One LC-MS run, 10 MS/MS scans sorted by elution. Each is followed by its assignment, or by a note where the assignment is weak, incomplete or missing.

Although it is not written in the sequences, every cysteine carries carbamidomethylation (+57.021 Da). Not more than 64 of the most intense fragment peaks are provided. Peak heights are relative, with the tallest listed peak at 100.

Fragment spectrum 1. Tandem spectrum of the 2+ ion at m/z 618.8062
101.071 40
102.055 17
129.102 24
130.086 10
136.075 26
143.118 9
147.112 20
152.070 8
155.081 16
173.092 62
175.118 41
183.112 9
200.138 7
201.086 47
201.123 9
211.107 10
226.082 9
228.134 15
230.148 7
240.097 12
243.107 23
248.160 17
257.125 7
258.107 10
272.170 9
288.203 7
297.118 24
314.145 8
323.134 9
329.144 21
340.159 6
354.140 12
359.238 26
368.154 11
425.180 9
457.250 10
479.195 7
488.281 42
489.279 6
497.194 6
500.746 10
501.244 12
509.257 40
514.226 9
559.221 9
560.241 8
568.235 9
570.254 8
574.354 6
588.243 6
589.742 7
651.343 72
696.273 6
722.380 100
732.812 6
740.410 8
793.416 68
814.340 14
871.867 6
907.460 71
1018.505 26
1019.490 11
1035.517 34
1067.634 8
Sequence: AEQNAAYEAIR via the M+1 peak
Probability correct: 0.99
Lower-ranked matches: n/a
Chemical formula: C52H82N16O19; Matched intensity: 66%; Source protein: Proton pump-interactor 1 (AXG93_4280s1100, A0A176WN40); Species: Marchantia polymorpha
What each peak is:
101.071 imm Q
102.055 imm E
136.075 imm Y
173.092 a2
175.118 y1
201.086 b2
240.097 int. EQ-H2O
243.107 int. QN
257.125 int. NAA
258.107 int. EQ
288.203 y2
314.145 int. QNA
329.144 b3
359.238 y3
425.180 b4-H2O
488.281 y4
497.194 b5-NH3
509.257 y9-H2O++
514.226 b5
568.235 b6-NH3
651.343 y5
722.380 y6
793.416 y7
907.460 y8
1035.517 y9

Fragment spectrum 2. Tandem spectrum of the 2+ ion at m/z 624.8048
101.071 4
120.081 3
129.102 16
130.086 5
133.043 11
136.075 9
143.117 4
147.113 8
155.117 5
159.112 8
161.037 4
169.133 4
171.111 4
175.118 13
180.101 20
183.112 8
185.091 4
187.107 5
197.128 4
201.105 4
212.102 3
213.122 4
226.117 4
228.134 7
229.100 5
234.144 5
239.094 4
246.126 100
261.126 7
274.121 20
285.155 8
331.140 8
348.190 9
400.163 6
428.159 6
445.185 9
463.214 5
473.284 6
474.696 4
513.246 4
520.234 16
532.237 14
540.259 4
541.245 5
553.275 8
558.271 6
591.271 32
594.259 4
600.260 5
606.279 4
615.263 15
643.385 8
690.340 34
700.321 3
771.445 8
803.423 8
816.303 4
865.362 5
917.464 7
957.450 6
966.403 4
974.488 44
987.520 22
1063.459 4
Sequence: CIGNIVAGDNSK via the M+1 peak
Probability correct: 0.99
Lower-ranked matches: n/a
Chemical formula: C50H86N16O19S; Matched intensity: 60%; Source protein: Importin subunit alpha (AXG93_3902s1070, A0A176WBE4); Species: Marchantia polymorpha
What each peak is:
129.102 y1-H2O
130.086 y1-NH3
133.043 a1
143.117 int. IG-CO
147.113 y1
171.111 int. IG
228.134 int. NI
234.144 y2
246.126 a2
274.121 b2
285.155 int. IGN
331.140 b3
348.190 y3
428.159 b4-NH3
445.185 b4
463.214 y4
520.234 y5
540.259 b5-H2O
541.245 b5-NH3
558.271 b5
591.271 y6
690.340 y7
803.423 y8
917.464 y9
974.488 y10

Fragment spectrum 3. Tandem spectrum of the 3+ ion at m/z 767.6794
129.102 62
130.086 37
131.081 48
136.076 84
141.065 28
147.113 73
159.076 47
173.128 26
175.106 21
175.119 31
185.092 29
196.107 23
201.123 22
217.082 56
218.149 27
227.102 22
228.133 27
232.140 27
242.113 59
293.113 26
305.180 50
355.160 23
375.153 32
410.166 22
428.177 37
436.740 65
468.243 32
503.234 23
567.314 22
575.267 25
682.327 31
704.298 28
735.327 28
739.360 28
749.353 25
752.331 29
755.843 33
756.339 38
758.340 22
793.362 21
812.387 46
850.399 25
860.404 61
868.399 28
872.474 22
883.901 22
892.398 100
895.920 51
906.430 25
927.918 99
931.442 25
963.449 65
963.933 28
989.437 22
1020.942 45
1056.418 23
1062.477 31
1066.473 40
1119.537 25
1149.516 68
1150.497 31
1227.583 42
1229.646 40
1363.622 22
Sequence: GTTDAACLM[Oxidation]TLSGHEGDVYSAK via the M+1 peak
Probability correct: 0.99
Lower-ranked matches: n/a
Chemical formula: C94H150N26O37S2; Matched intensity: 66%
What each peak is:
129.102 y1-H2O
130.086 y1-NH3
131.081 a2
136.076 imm Y
141.065 b2-H2O
147.113 y1
159.076 b2
201.123 y2-NH3
217.082 int. TD
218.149 y2
242.113 b3-H2O
305.180 y3
375.153 b4
428.177 b5-H2O
468.243 y4
503.234 y9++
567.314 y5
575.267 y11++
682.327 y6
739.360 y7
755.843 y14++
756.339 y14++ 13C
812.387 y15++
850.399 y8-H2O
860.404 y16-CH4SO++
868.399 y8
892.398 y16++
895.920 y17-CH4SO++
927.918 y17++
931.442 y18-CH4SO++
963.449 y18++
1020.942 y19++
1062.477 y10
1149.516 y11
1363.622 y13

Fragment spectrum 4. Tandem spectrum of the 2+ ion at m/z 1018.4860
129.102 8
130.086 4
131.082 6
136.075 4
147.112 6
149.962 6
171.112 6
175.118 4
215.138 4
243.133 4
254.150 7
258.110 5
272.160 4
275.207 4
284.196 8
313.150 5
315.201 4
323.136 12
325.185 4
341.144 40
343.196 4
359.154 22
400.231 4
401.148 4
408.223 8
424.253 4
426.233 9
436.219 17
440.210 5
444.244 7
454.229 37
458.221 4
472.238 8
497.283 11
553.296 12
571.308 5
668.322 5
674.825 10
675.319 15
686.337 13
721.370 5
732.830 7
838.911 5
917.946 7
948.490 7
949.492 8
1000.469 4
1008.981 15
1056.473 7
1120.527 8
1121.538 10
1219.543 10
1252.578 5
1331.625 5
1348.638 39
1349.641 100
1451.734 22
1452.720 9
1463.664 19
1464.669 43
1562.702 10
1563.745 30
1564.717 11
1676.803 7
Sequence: EAGTIVDPMGDLN[Deamidated]TESEKK via the M+1 peak
Probability correct: 0.90
Lower-ranked matches: n/a
Chemical formula: C84H139N21O35S; Matched intensity: 62%
What each peak is:
129.102 y1-H2O
130.086 y1-NH3
147.112 y1
215.138 int. TI
254.150 int. GTI-H2O
258.110 b3
272.160 int. GTI
275.207 y2
341.144 b4-H2O
359.154 b4
401.148 int. DPMG
444.244 a5
454.229 b5-H2O
472.238 b5
553.296 b6-H2O
571.308 b6
668.322 b7-H2O
675.319 y12++
686.337 b7
721.370 y6
732.830 y13++
838.911 y15++
917.946 y17++
949.492 y8
1008.981 p-H2O++
1121.538 y10
1252.578 y11
1331.625 y12-H2O
1349.641 y12
1464.669 y13
1563.745 y14
1676.803 y15

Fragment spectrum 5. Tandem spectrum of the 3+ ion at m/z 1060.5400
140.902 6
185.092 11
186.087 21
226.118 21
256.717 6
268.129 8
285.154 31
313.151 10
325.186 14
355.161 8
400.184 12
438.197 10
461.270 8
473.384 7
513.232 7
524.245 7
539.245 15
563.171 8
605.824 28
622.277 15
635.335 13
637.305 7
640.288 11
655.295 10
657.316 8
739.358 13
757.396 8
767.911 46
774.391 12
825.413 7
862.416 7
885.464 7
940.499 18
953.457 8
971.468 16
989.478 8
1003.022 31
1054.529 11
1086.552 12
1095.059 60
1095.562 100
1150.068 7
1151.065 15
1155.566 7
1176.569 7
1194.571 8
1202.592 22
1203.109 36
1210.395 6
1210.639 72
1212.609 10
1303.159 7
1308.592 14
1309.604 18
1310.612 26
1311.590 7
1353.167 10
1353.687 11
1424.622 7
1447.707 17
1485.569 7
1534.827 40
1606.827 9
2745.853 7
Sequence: QGVSTTTVSQPSPSQSAPQVPVEHLSSGGLSK via the M+2 peak
Probability correct: 0.90
Lower-ranked matches: n/a
Chemical formula: C134H221N39O50; Matched intensity: 62%
What each peak is:
185.092 int. PS
186.087 b2
226.118 int. QP
268.129 b3-NH3
285.154 b3
313.151 int. SQP
325.186 int. PQV
355.161 b4-NH3
400.184 int. SQPS
461.270 y5
605.824 y12++
635.335 y7
657.316 b7-H2O
767.911 y15++
774.391 b8
885.464 y9
971.468 b10-H2O
989.478 b10
1003.022 y20++
1086.552 b11
1095.059 y22++
1095.562 y11-H2O
1150.068 y23-H2O++
1155.566 b12-H2O
1202.592 y24++
1210.639 y12
1353.167 y27++
1534.827 y15

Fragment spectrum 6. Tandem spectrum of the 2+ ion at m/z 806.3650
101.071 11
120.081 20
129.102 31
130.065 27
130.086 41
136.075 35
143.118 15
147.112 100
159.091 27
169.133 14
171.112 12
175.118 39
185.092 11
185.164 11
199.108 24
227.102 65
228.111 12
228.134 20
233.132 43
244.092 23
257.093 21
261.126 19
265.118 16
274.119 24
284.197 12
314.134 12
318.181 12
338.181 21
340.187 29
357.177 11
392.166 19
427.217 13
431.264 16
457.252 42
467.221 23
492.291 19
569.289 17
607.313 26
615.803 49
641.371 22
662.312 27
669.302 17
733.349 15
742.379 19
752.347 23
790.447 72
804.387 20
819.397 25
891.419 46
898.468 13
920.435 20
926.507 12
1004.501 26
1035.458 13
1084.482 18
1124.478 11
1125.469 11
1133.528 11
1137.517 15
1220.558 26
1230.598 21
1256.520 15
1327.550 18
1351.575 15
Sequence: M[Oxidation]IMGQDTPDN[Deamidated]GFLR
Probability correct: 0.98
Lower-ranked matches: n/a
Chemical formula: C67H106N18O24S2; Matched intensity: 19%; Source protein: ABC transporter domain-containing protein (AXG93_531s1170, A0A176VP08); Species: Marchantia polymorpha
What each peak is:
101.071 imm Q
120.081 imm F
175.118 y1
233.132 a2
261.126 b2
392.166 b3
492.291 y4
607.313 y5
819.397 y7
920.435 y8
1035.458 y9
1220.558 y11
1351.575 y12

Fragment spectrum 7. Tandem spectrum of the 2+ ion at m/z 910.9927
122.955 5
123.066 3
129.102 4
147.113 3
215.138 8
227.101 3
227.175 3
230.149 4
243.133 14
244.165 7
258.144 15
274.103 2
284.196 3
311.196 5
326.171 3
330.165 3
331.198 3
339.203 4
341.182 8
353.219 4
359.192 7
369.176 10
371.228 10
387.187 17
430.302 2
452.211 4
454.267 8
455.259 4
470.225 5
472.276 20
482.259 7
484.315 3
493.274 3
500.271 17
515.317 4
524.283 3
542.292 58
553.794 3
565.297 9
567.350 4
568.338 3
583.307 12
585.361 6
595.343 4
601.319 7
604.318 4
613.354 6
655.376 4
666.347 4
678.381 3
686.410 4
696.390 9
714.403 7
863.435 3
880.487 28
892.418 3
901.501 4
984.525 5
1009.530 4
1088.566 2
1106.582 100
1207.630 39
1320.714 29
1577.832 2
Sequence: LESGILTPEPQIPNSPK via the M+1 peak
Probability correct: 0.99
Lower-ranked matches: n/a
Chemical formula: C81H134N20O27; Matched intensity: 81%; Source protein: UspA domain-containing protein (AXG93_2584s1430, A0A176VGL5); Species: Marchantia polymorpha
What each peak is:
129.102 y1-H2O
147.113 y1
215.138 a2
227.101 int. PE
227.175 int. IL
243.133 b2
244.165 y2
258.144 int. SGI
274.103 int. ESG
284.196 int. GIL
330.165 b3
331.198 y3
339.203 int. PQI
359.192 a4
369.176 b4-H2O
371.228 int. SGIL
387.187 b4
452.211 int. PEPQ
472.276 a5
482.259 b5-H2O
500.271 b5
524.283 y5-H2O
542.292 y5
553.794 y10++
565.297 int. PEPQI
585.361 a6
595.343 b6-H2O
604.318 y11++
613.354 b6
655.376 y6
686.410 a7
696.390 b7-H2O
714.403 b7
880.487 y8
1009.530 y9
1088.566 y10-H2O
1106.582 y10
1207.630 y11
1320.714 y12

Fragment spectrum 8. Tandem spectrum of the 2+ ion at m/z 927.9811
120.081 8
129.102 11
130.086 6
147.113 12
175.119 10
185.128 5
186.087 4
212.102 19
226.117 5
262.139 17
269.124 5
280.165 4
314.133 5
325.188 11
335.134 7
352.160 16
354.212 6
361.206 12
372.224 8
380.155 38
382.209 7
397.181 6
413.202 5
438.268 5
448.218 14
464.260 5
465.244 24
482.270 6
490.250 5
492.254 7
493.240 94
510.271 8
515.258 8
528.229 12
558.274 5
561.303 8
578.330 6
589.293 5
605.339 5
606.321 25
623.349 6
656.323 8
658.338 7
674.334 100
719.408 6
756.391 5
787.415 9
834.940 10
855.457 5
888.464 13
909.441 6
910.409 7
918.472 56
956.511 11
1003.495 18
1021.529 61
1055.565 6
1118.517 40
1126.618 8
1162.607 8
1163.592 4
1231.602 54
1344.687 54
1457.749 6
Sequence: QGPNILLDDTLPSEVDK via the M+1 peak
Probability correct: 0.99
Lower-ranked matches: n/a
Chemical formula: C80H132N20O30; Matched intensity: 73%; Source protein: SNU114 homolog (MARPO_0008s0107, A0A2R6XMT2); Species: Marchantia polymorpha
What each peak is:
129.102 y1-H2O
130.086 y1-NH3
147.113 y1
186.087 b2
212.102 int. PN
262.139 y2
269.124 int. GPN
314.133 int. PSE
325.188 int. PNI
361.206 y3
380.155 b4-NH3
382.209 int. GPNI
397.181 b4
413.202 int. PSEV
438.268 int. PNIL
482.270 a5
490.250 y4
492.254 b5-H2O
493.240 b5-NH3
510.271 b5
528.229 int. PSEVD
605.339 b6-H2O
606.321 b6-NH3
623.349 b6
656.323 y6-H2O
674.334 y6
719.408 b7-NH3
787.415 y7
834.940 y15++
888.464 y8
918.472 p-H2O++
1003.495 y9
1118.517 y10
1162.607 b11-H2O
1163.592 b11-NH3
1231.602 y11
1344.687 y12

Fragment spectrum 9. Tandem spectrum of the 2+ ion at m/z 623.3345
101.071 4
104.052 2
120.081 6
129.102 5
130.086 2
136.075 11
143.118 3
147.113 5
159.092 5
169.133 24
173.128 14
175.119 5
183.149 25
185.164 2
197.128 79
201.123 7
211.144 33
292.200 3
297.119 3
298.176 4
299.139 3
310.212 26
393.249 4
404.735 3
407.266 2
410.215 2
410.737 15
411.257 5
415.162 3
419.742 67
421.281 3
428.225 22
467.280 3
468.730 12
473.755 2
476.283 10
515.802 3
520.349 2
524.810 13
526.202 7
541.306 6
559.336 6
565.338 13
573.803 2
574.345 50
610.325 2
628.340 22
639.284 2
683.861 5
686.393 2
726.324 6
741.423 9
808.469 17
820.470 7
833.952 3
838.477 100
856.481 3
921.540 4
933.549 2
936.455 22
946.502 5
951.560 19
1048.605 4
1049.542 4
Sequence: VPLPLSLPS[Phospho]SR
Probability correct: 0.55
Lower-ranked matches: VPLPLSLPSS[Phospho]R (0.40)
What each peak is (best match):
169.133 a2
173.128 int. LS-CO
175.119 y1
183.149 int. PL-CO
197.128 b2
201.123 int. LS
211.144 int. PL
292.200 b3-H2O
298.176 int. PLS
310.212 b3
407.266 b4
411.257 int. LPLS
419.742 y8-H3PO4++
421.281 int. PLPL
428.225 y4-H3PO4
468.730 y8++
476.283 y9-H3PO4++
520.349 b5
524.810 y10-H3PO4++
526.202 y4
541.306 y5-H3PO4
573.803 y10++
574.345 p-H3PO4++
628.340 y6-H3PO4
639.284 y5
726.324 y6
741.423 y7-H3PO4
838.477 y8-H3PO4
936.455 y8
951.560 y9-H3PO4
1048.605 y10-H3PO4
1049.542 y9

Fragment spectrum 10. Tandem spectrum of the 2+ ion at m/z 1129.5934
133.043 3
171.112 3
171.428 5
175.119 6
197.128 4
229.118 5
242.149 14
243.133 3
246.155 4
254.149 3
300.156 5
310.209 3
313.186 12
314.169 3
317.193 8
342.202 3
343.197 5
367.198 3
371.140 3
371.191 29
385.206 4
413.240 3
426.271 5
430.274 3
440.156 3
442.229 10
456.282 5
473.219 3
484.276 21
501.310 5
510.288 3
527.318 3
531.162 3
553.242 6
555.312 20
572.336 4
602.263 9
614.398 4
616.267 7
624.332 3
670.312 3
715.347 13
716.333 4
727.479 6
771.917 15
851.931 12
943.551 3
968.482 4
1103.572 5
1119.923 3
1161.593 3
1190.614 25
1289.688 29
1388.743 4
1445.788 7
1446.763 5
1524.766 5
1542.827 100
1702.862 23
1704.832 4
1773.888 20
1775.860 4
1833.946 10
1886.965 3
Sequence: AAVEIACPGVVSCTDILALAAR via the M+1 peak
Probability correct: 0.50
Lower-ranked matches: AAVELACPGVVSCTDILALAAR via the M+1 peak (0.50)
What each peak is (best match):
133.043 imm C(cam)
171.112 int. AV
175.119 y1
229.118 int. VE
242.149 b3
243.133 int. EI
246.155 y2
254.149 int. PGV
300.156 int. AVE
314.169 int. EIA
317.193 y3
342.202 int. VEI
343.197 a4
371.191 b4
413.240 int. AVEI
430.274 y4
456.282 a5
484.276 b5
501.310 y5
527.318 a6
555.312 b6
614.398 y6
715.347 b7
727.479 y7
771.917 y15++
851.931 y16++
943.551 y9
968.482 b10
1103.572 y10
1190.614 y11
1289.688 y12
1388.743 y13
1445.788 y14
1542.827 y15
1702.862 y16
1773.888 y17
1886.965 y18

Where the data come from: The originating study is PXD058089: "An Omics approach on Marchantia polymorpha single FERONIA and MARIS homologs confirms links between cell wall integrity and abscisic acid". Sample organism: Marchantia polymorpha. The proteins were cleaved with trypsin. Run on Q Exactive Plus, fragmented with HCD.